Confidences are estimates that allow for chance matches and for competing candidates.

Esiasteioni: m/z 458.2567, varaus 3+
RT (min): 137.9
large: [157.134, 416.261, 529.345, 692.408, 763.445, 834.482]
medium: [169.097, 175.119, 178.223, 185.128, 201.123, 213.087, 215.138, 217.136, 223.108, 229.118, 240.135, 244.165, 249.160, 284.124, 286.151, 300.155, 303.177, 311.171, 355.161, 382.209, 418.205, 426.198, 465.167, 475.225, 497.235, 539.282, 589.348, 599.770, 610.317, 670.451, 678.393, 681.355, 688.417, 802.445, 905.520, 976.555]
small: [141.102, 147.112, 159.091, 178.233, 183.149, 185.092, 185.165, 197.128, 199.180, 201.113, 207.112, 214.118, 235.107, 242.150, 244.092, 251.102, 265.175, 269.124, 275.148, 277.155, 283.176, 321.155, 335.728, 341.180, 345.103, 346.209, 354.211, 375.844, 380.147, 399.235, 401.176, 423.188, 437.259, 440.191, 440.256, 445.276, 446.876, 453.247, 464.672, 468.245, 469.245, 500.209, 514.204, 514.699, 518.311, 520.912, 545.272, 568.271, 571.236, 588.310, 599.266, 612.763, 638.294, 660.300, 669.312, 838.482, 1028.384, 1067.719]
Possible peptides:
1. ALDPAAAAYLLQR - 0.99
Calculated monoisotopic mass: 1371.7510 Da; Precursor error: -2.0 ppm; Explained intensity: 65%; Backbone bonds with an ion: 11 of 12; Organism: Mus musculus
Annotated peaks: y3+ at 416.261, y4+ at 529.345, y5+ at 692.408, a2+ at 157.134, y7+ at 834.482, y6+ at 763.445, y1+ at 175.119, y2+ at 303.177, LD-CO internal at 201.123, b8+ at 681.355, b6+ at 539.282, y8+ at 905.520, PAAA internal at 311.171, b7+ at 610.317, DPA internal at 284.124, b2+ at 185.128, PAA internal at 240.135, PAAAA internal at 382.209, y9+ at 976.555, LD internal at 229.118, YL-CO internal at 249.160, y2-NH3+ at 286.151, b3+ at 300.155, PA internal at 169.097, DPAA internal at 355.161, DP internal at 213.087, PA-CO internal at 141.102, PAAAAY internal at 545.272, AY internal at 235.107, DP-CO internal at 185.092, y3-NH3+ at 399.235, b5+ at 468.245, YL internal at 277.155, y4++ at 265.175, LQ internal at 242.150, AY-CO internal at 207.112, AAA internal at 214.118

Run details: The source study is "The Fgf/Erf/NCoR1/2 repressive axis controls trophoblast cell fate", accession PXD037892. The biological source of the sample is Mus musculus. Sample details: strain: TSGFP trophoblast stem cell line; material: trophoblast stem cells; genotype: Tbl1x-3xFlag overexpression; treatment: PD0325901; dose: 3 µM; extract: anti-FLAG co-immunoprecipitation of nuclear extract, on-bead digest; method: Orbitrap Fusion Lumos. The digest was prepared with trypsin. For these spectra the fragmentation method was HCD.